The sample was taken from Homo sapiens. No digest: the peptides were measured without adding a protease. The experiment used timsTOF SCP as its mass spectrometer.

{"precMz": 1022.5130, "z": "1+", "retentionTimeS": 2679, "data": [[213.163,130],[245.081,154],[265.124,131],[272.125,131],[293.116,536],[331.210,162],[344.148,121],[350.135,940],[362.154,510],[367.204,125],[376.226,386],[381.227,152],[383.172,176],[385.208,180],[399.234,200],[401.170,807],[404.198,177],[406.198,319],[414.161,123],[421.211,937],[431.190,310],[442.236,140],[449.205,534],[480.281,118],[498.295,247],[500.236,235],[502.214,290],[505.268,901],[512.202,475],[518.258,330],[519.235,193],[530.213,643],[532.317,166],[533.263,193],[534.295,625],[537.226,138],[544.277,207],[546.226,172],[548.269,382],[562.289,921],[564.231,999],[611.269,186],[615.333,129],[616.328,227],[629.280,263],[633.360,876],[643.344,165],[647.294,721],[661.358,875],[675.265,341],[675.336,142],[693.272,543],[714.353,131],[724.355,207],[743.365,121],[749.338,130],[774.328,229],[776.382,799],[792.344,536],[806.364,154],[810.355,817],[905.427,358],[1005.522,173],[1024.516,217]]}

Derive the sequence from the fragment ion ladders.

The precursor at m/z 1022.5130 with charge 1+ has a neutral mass of 1021.506 Da.

Reading from the C-terminal end, the y series starts at water plus a proton (19.018):
y 362.154: +343.136 = unidentified residues
y 518.258: +156.104 = a gap that may be R, or G + V (this step gives no order)
y 647.294: +129.036 = E
y 810.355: +163.061 = Y
What is left from the last y ion to MH+: 212.16 = a gap that may be L/I + V (this step gives no order)

We read the b series from the N-terminus, starting from a proton (1.007):
b2 213.163: +212.156 = a gap that may be L/I + V (this step gives no order)
b3 376.226: +163.063 = Y
b4 505.268: +129.042 = E
b5 562.289: +57.021 = G
b6 661.358: +99.069 = V
b7 776.382: +115.024 = D
b8 905.427: +129.045 = E
From: last b ion; to: whole peptide (MH+ - H2O); difference: 99.08 = V

Sequence with mass gaps: <gap 212.156>YEGVDEV.

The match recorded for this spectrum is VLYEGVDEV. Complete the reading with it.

The gap of 212.156 is VL, calculated 212.152.
Calculated mass 1021.497 Da; observed 1021.506 Da.

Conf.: 0.99
Marked peaks:
- 362.154: y3
- 518.258: y5
- 647.294: y6
- 810.355: y7
- 213.163: b2
- 376.226: b3
- 505.268: b4
- 562.289: b5
- 661.358: b6
- 776.382: b7
- 905.427: b8
- 344.148: y3-18
- 500.236: y5-18
- 629.280: y6-18
- 792.344: y7-18
- 544.277: b5-18
- 643.344: b6-18
- 534.295: a5
- 633.360: a6
- 272.125: GVD internal
- 350.135: YEG internal
- 401.170: EGVD internal
- 406.198: LYE internal
- 449.205: YEGV internal